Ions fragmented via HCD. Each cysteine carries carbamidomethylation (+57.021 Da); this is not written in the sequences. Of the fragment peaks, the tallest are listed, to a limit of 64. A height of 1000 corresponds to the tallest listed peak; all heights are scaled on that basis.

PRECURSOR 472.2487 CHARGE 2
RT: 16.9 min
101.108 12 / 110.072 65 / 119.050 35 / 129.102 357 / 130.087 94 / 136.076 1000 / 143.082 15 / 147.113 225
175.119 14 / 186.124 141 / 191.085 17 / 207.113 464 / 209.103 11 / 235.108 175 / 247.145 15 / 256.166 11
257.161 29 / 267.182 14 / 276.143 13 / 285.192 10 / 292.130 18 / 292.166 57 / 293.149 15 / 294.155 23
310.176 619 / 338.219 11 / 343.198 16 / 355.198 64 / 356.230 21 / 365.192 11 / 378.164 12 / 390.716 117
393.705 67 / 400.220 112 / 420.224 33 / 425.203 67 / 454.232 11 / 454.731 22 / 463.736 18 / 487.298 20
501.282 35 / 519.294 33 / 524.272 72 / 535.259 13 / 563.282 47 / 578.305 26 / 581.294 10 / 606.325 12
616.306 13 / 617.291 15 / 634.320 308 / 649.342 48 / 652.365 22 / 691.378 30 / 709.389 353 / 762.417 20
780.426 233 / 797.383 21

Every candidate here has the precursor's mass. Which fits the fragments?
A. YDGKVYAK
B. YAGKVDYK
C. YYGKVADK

Select B (YAGKVDYK). The b and y ion matches total 5 for A, 15 for B and 4 for C.

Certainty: 99%
Peak annotations:
- imm(K), 101.108
- y1-H2O+, 129.102
- y1-NH3+, 130.087
- imm(Y), 136.076
- y1+, 147.113
- internal GK, 186.124
- a2+, 207.113
- b2+, 235.108
- internal AGK, 257.161
- internal GKV, 285.192
- b3+, 292.130
- y2-H2O+, 292.166
- y2-NH3+, 293.149
- y2+, 310.176
- internal KVD, 343.198
- y6++, 355.198
- internal AGKV, 356.230
- internal VDY, 378.164
- y7++, 390.716
- internal GKVD, 400.220
- b4+, 420.224
- y3+, 425.203
- p-NH3++, 463.736
- b5-H2O+, 501.282
- b5+, 519.294
- y4+, 524.272
- a6+, 606.325
- b6-H2O+, 616.306
- b6-NH3+, 617.291
- b6+, 634.320
- y5+, 652.365
- y6-H2O+, 691.378
- y6+, 709.389
- y7-H2O+, 762.417
- y7+, 780.426
- b7+, 797.383